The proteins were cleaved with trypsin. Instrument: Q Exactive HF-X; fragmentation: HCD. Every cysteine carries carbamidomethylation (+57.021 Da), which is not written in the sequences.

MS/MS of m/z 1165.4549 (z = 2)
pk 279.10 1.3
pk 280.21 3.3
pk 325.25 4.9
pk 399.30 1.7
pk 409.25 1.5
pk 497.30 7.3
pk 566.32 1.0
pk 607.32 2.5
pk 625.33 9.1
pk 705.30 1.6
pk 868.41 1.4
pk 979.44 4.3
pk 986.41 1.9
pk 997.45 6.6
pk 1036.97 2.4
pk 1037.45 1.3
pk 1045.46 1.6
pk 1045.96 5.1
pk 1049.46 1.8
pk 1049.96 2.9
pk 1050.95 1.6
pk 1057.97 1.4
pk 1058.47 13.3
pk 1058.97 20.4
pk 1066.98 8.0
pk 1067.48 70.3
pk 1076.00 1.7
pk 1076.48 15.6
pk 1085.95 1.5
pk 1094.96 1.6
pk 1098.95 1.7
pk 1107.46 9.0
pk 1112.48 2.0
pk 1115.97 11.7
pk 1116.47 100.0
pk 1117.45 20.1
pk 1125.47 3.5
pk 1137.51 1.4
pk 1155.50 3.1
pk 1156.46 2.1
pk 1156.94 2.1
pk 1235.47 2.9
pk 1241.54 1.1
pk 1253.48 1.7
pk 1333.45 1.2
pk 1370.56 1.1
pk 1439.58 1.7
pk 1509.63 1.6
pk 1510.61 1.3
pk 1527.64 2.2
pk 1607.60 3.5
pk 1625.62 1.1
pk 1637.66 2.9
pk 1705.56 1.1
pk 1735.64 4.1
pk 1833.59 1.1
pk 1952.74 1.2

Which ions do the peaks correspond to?
y2 (280.21), b2 (325.25), y3 (409.25), b4 (497.30), b5-H3PO4 (566.32), y5-H2O (607.32), y5 (625.33), y7 (868.41), y8-H2O (979.44), y8 (997.45), y9 (1112.48), precursor-H3PO4^2 (1116.47), precursor-H2O^2 (1156.46), precursor-NH3^2 (1156.94), b10-H3PO4 (1235.47), y10 (1241.54), b10 (1333.45), y11 (1370.56), y12-H3PO4 (1439.58), b13-H3PO4 (1607.60), b13 (1705.56), y14-H3PO4 (1735.64), y14 (1833.59), b16-H3PO4 (1952.74)

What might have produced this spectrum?
R[+6.0201]R[+6.0201]GDS[+79.9663]ES[+79.9663]EEDEQDSEEVR[+6.0201] [very strong]

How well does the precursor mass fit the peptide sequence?
Calc. m/z 1165.4512, error +3.2 ppm.